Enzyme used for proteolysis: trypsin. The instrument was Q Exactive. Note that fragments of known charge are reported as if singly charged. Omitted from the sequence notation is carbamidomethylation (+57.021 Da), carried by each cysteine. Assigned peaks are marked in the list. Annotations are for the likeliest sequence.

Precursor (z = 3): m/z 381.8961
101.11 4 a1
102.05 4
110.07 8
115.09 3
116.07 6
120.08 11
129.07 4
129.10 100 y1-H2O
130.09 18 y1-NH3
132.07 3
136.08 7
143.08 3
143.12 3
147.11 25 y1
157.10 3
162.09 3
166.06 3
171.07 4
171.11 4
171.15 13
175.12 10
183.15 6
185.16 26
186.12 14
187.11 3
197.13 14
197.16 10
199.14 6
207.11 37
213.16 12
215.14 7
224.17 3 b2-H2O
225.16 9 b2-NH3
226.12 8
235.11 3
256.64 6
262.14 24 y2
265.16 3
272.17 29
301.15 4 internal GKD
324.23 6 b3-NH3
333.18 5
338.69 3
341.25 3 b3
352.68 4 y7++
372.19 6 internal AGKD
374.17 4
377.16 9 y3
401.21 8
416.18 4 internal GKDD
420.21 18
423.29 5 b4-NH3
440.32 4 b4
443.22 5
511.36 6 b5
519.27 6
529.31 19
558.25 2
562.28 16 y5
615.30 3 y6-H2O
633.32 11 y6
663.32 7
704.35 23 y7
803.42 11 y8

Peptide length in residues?
Length: 11 residues.

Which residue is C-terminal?
The residue is lysine (K).

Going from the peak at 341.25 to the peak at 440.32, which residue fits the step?
Observed difference: 99.07. Matching residue: valine (V). Residue mass: 99.07.

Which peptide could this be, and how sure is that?
1. KLVVAAGKDDK: 99%

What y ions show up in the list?
y1, y2, y3, y5, y6, y7 and y8.

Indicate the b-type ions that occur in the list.
b3, b4 and b5.